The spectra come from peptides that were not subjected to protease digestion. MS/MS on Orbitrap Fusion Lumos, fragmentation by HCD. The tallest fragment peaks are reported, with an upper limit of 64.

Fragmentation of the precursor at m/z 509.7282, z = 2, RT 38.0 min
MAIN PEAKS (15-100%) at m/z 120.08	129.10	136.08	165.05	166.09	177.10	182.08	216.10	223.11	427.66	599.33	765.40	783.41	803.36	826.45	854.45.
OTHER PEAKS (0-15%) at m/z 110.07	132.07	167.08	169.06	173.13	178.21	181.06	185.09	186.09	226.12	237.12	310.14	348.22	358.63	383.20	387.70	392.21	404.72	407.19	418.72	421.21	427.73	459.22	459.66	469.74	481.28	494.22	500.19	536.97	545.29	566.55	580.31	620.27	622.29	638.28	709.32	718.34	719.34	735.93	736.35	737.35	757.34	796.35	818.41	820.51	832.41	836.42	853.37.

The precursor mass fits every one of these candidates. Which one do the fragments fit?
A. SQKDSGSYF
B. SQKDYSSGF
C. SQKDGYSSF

Option B: SQKDYSSGF. Count the b and y ions that match: 5 for A, 10 for B and 5 for C.

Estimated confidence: near certain, 99%
Assignments: 120.08 (immonium F), 136.08 (immonium Y), 166.09 (y1+), 216.10 (b2+), 223.11 (y2+), 310.14 (y3+), 407.19 (KDY internal), 459.22 (b4+), 494.22 (KDYS internal), 622.29 (b5+), 709.32 (b6+), 796.35 (b7+), 803.36 (y7+), 853.37 (b8+)